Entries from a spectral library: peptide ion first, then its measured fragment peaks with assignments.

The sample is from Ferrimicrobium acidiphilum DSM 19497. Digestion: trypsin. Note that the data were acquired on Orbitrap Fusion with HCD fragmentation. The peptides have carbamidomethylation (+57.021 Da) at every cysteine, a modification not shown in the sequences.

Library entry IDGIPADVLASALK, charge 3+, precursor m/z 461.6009
122.7158 12
132.1173 13
132.7952 14
133.2511 13
147.3105 16
147.8314 20
147.8511 64
160.1714 16
173.3970 79
229.1194 18 b(2)
252.9812 18
284.1249 72 PAD internal
286.1393 39 b(3)
353.2214 24
371.2236 20
383.1907 18 DGIP internal
399.2240 44 b(4)
418.2615 21 y(4)
489.3033 92 y(5)
602.3893 100 y(6)
682.3446 34 b(7)
701.4625 25 y(7)
753.4184 23
1177.4183 20
Probability: 0.99